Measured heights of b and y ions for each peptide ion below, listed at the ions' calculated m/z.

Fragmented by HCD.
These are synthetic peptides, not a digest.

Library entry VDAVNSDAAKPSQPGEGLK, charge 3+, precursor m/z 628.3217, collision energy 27
[147.113, 12] = y_1
[215.103, 37] = b_2
[286.140, 58] = b_3
[317.218, 5] = y_3
[385.208, 5] = b_4
[456.743, 6] = y_9++
[520.790, 8] = y_10++
[591.828, 8] = y_12++
[600.335, 20] = y_6
[649.341, 10] = y_13++
[692.857, 25] = y_14++
[749.878, 100] = y_15++
[799.413, 42] = y_16++
[834.931, 77] = y_17++
[843.384, 8] = b_9
[892.445, 53] = y_18++
[912.479, 32] = y_9

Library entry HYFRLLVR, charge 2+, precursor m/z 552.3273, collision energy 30
[175.119, 100] = y_1
[274.187, 4] = y_2
[301.130, 34] = b_2
[415.737, 5] = b_6++
[448.198, 4] = b_3
[465.271, 6] = b_7++
[483.798, 12] = y_7++
[500.355, 11] = y_4
[604.299, 6] = b_4
[830.467, 16] = b_6
[929.536, 36] = b_7

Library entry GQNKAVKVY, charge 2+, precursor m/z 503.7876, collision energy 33
[182.081, 100] = y_1
[186.087, 53] = b_2
[281.150, 52] = y_2
[300.130, 21] = b_3
[409.245, 27] = y_3
[413.251, 62] = b_8++
[499.262, 31] = b_5
[508.313, 18] = y_4
[598.331, 100] = b_6
[726.426, 32] = b_7

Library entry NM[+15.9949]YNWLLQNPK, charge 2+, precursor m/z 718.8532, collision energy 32
[147.113, 9] = y_1
[244.166, 57] = y_2
[262.086, 100] = b_2
[358.208, 44] = y_3
[425.149, 16] = b_3
[486.267, 32] = y_4
[539.192, 10] = b_4
[599.351, 65] = y_5
[712.435, 60] = y_6
[725.271, 8] = b_5
[838.355, 2] = b_6
[898.515, 42] = y_7
[1012.557, 40] = y_8
[1079.498, 1] = b_8
[1175.621, 48] = y_9

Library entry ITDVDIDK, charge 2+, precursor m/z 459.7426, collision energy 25
[147.113, 2] = y_1
[215.139, 31] = b_2
[262.140, 7] = y_2
[330.166, 3] = b_3
[352.677, 1] = y_6++
[375.224, 6] = y_3
[403.201, 3] = y_7++
[429.234, 1] = b_4
[490.251, 8] = y_4
[544.261, 3] = b_5
[589.319, 14] = y_5
[657.345, 1] = b_6
[704.346, 93] = y_6
[772.372, 1] = b_7
[805.394, 100] = y_7

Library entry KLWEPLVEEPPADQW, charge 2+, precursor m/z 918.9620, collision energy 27
[205.097, 5] = y_1
[242.186, 2] = b_2
[333.156, 10] = y_2
[428.266, 6] = b_3
[448.183, 4] = y_3
[498.282, 1] = b_8++
[557.308, 21] = b_4
[562.803, 1] = b_9++
[611.329, 3] = b_10++
[616.273, 11] = y_5
[654.361, 1] = b_5
[659.856, 3] = b_11++
[713.325, 100] = y_6
[752.888, 3] = b_13++
[767.445, 9] = b_6
[816.917, 4] = b_14++
[842.368, 4] = y_7
[866.513, 23] = b_7
[971.411, 3] = y_8
[995.556, 14] = b_8
[1070.479, 1] = y_9
[1124.599, 57] = b_9
[1221.651, 4] = b_10
[1280.616, 4] = y_11
[1389.741, 4] = b_12
[1504.768, 3] = b_13

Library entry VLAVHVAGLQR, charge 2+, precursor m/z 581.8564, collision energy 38
[175.119, 32] = y_1
[213.160, 85] = b_2
[284.197, 51] = b_3
[303.178, 5] = y_2
[383.265, 1] = b_4
[390.727, 54] = y_7++
[416.262, 1] = y_3
[440.262, 5] = y_8++
[473.283, 21] = y_4
[475.780, 7] = y_9++
[520.324, 14] = b_5
[532.322, 5] = y_10++
[544.320, 100] = y_5
[619.393, 2] = b_6
[643.389, 98] = y_6
[780.448, 91] = y_7
[879.516, 20] = y_8
[950.553, 40] = y_9
[1063.637, 4] = y_10

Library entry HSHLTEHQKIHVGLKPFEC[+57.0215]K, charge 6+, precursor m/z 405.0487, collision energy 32
[147.113, 27] = y_1
[181.582, 22] = b_3++
[225.098, 45] = b_2
[238.124, 5] = b_4++
[281.468, 8] = b_7+++
[288.648, 14] = b_5++
[307.143, 64] = y_2
[340.657, 27] = y_5++
[353.169, 11] = b_6++
[362.157, 29] = b_3
[404.548, 5] = b_10+++
[404.705, 19] = y_6++
[405.550, 4] = y_10+++
[421.699, 8] = b_7++
[436.186, 20] = y_3
[450.234, 18] = b_11+++
[475.241, 7] = b_4
[485.728, 4] = b_8++
[489.758, 25] = y_8++
[502.264, 12] = b_13+++
[539.292, 11] = y_9++
[539.958, 6] = b_14+++
[583.254, 32] = y_4
[606.318, 5] = b_10++
[607.821, 5] = y_10++
[680.307, 100] = y_5
[705.331, 11] = b_6
[808.402, 9] = y_6
[978.508, 7] = y_8

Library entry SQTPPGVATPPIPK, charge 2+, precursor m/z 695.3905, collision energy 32
[147.113, 2] = y_1
[216.098, 32] = b_2
[244.166, 48] = y_2
[317.146, 12] = b_3
[488.795, 15] = y_10++
[537.321, 100] = y_11++
[551.355, 29] = y_5
[587.845, 4] = y_12++
[652.403, 6] = y_6
[667.341, 1] = b_7
[723.440, 8] = y_7
[822.508, 3] = y_8
[839.426, 1] = b_9
[879.530, 8] = y_9
[976.583, 34] = y_10
[1073.635, 43] = y_11
[1146.615, 1] = b_12
[1174.683, 11] = y_12

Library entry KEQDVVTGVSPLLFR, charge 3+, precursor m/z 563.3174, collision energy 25
[175.119, 63] = y_1
[322.187, 22] = y_2
[323.208, 65] = y_5++
[366.724, 46] = y_6++
[435.271, 20] = y_3
[522.272, 29] = b_10++
[600.299, 28] = b_5
[645.408, 100] = y_5
[699.367, 51] = b_6
[732.440, 87] = y_6
[780.425, 56] = y_14++
[857.436, 57] = b_8
[888.530, 30] = y_8
[956.505, 38] = b_9